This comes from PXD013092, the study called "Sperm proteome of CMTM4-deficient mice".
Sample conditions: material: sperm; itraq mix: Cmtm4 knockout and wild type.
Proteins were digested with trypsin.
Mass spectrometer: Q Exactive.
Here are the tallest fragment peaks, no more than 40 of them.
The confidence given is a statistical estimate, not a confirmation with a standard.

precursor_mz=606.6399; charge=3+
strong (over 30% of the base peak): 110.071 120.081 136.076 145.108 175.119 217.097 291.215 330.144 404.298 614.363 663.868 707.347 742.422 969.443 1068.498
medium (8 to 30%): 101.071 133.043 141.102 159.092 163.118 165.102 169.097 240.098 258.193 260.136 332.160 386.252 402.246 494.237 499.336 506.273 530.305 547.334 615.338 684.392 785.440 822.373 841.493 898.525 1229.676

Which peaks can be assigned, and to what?
- 291.22: y1 +K[iTRAQ4plex]
- 547.33: y3 +QQ
- 684.39: y4 +H
- 785.44: y5 +T
- 898.53: y6 +L
- 1229.68: y9 +PAY
- 615.34: y9++
- 663.87: y10++ +P
- 402.25: y2-NH3
- 530.31: y3-NH3
- 332.16: internal PAY
- 101.07: imm. Q
- 110.07: imm. H
- 120.08: imm. F
- 133.04: imm. C(cam)
- 136.08: imm. Y
- 145.11: cleaved tag

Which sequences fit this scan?
[Acetyl]-AFC[Carbamidomethyl]APPAYLTHQQK[iTRAQ4plex] (prob. 0.99)

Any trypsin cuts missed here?
No missed cleavages.

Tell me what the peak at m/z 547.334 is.
m/z 547.334 represents y3, namely the last 3 residues (QQK), charge 1+.

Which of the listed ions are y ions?
y1, y3, y4, y5, y6, y9 and y10.